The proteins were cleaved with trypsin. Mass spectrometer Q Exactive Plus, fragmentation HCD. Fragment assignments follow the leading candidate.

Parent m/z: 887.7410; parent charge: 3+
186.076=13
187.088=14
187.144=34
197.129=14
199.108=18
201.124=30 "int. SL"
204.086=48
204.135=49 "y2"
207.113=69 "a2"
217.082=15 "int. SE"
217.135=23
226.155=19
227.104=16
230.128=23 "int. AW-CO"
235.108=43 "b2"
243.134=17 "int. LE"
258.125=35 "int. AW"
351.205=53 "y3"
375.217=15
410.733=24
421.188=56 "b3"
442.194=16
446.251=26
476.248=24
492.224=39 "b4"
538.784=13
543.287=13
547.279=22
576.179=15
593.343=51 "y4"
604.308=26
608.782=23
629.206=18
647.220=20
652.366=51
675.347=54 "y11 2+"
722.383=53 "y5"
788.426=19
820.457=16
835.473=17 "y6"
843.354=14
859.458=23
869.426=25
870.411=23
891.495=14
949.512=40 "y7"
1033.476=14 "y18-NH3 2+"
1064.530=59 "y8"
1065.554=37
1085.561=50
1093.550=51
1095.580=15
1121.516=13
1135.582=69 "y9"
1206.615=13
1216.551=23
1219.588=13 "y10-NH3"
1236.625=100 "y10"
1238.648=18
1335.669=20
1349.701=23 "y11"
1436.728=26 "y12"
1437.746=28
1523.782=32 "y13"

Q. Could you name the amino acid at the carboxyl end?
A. Lysine (K)

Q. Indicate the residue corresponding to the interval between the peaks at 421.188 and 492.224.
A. Spacing 71.036 -> alanine (A), residue mass 71.037.

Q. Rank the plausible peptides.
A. YAWASEEDDASSLTADNLEK[+114.0429]FGK - 99%

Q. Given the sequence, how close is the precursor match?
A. Expected m/z 887.7365; deviation +5.0 ppm.